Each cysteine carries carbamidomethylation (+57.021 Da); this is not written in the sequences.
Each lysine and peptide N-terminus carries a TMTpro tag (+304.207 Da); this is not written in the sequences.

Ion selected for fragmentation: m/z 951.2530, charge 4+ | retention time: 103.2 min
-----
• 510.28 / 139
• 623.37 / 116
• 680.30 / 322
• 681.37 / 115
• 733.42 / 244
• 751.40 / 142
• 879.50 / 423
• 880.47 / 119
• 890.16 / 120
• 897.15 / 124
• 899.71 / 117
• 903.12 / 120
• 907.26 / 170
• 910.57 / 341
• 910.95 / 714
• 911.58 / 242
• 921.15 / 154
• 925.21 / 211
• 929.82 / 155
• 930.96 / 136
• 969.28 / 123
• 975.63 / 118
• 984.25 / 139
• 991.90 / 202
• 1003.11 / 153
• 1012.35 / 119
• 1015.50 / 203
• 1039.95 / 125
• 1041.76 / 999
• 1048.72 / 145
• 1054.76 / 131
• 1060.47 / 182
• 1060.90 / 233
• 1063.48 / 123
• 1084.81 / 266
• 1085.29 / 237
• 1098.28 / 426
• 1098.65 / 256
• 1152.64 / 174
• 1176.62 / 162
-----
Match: VEGLLGCKPEVTIECTGAEASIQAGIYATR (prob. 0.60)
Neutral mass: 3800.983 Da
Fragment matches: y(8) at 879.50, y(6) at 680.30, y(7)-H2O or b(8)^2 at 733.42, b(7)-H2O at 1015.50, b(13)^2 at 1003.11, y(7) at 751.40, y(4) at 510.28, y(8) M+1 at 880.47, y(17)^2 at 899.71, y(5) at 623.37, y(6) M+1 at 681.37

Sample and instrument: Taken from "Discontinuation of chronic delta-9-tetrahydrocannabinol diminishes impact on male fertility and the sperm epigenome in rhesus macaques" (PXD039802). Biological source: Macaca mulatta. Conditions of this sample: run type: fraction series; material: seminal fluid; mixed conditions: pre-THC, moderate THC, heavy THC and post-discontinuation samples plus pooled reference. Enzyme used for proteolysis: trypsin. Acquired on Orbitrap Fusion. Fragment masses are of low resolution, good to about 0.5 m/z.